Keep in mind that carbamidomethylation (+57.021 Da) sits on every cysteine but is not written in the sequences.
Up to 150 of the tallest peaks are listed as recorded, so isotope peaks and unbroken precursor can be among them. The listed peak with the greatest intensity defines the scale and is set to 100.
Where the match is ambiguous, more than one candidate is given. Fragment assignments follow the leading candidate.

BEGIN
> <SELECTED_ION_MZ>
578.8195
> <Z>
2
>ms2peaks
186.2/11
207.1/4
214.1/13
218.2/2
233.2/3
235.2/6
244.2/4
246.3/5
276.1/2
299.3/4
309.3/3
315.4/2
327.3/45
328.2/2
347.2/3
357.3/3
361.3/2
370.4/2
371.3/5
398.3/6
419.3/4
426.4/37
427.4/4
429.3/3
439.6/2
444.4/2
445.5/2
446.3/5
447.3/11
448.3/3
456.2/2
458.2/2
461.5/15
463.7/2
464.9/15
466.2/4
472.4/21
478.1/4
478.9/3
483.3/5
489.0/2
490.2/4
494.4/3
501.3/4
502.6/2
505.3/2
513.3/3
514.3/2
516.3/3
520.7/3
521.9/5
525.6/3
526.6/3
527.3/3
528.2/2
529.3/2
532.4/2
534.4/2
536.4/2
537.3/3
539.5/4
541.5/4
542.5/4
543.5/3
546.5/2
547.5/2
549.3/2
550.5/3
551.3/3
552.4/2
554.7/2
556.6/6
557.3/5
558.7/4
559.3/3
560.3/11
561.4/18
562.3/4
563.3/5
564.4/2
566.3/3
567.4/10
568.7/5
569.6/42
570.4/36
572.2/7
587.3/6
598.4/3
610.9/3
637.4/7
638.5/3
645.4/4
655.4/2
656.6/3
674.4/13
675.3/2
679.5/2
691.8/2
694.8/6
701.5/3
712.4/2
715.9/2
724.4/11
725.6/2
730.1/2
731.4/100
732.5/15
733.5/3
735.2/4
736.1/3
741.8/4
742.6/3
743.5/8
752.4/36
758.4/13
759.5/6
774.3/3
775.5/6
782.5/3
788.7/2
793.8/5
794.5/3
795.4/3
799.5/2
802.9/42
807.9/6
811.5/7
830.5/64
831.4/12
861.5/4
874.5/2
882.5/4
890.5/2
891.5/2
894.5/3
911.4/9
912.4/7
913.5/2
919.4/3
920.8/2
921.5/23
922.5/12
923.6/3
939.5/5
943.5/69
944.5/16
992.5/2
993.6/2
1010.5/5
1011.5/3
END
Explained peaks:
- 218.2: y2 +AK
- 559.3: y5 +NNL
- 674.4: y6 +D
- 731.4: y7 +G
- 830.5: y8 +V
- 943.5: y9 +L
- 472.4: y9^2+
- 214.1: b2 +NV
- 327.3: b3 +L
- 426.4: b4 +V
- 483.3: b5 +G
- 598.4: b6 +D
- 712.4: b7 +N
- 939.5: b9 +NL
- 1010.5: b10 +A
- 309.3: b3-18
- 921.5: b9-18
- 992.5: b10-18
- 186.2: a2
- 299.3: a3
- 398.3: a4
- 569.6: p-18^2+
- 675.3: y6 isotope
- 732.5: y7 isotope
- 831.4: y8 isotope
- 944.5: y9 isotope
- 1011.5: b10 isotope
Best match: NVLVGDNNLAK
Reliability: possible
Next best: NVLVGDNNIAK - possible
I/L variants: identical fragment masses.

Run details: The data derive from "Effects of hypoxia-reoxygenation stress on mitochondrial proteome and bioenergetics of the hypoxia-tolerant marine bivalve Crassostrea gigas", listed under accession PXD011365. The sample originates from Magallana gigas. Sample details: material: gill mitochondria; extract: phosphoprotein-enriched mitochondrial proteins. Proteolysis: trypsin. The fragment scans are low resolution (about ±0.5 m/z).